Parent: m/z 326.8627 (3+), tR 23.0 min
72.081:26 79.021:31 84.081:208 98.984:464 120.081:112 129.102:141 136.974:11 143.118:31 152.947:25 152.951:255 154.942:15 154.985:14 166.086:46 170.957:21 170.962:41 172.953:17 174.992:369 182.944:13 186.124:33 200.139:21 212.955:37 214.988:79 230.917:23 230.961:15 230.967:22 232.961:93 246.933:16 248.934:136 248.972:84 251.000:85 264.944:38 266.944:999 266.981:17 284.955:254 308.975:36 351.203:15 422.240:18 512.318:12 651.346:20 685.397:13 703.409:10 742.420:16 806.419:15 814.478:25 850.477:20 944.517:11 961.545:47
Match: KAKTGAAGKF (high, 90%)
Molecular formula: C44H75N13O12 | Precursor mass error: +0.5 ppm | Intensity explained: 12% | Organism: Homo sapiens | Residues the ladder does not order: T4-A6
Fragment assignments:
- 84.081: K-NH3 immonium
- 120.081: F immonium
- 166.086: y1
- 200.139: b2
- 351.203: y3
- 422.240: y4
- 651.346: y7
- 685.397: b8
- 850.477: y9

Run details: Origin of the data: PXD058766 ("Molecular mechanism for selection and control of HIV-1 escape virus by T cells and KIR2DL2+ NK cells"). Organisms in this study: Homo sapiens and Human immunodeficiency virus 1. Conditions of this sample: strain: CD4.221-C*12:02; material: B lymphoblastoid cells; treatment: HIV-1 NL4-3 PolV472A infection; genotype: virus Pol V472A mutant; time: 3 days post infection; extract: HLA class I peptides (W6/32 immunoprecipitation); fraction: odd fraction pool. Protease treatment was omitted before the peptides were measured. Mass spectrometer: Q Exactive HF.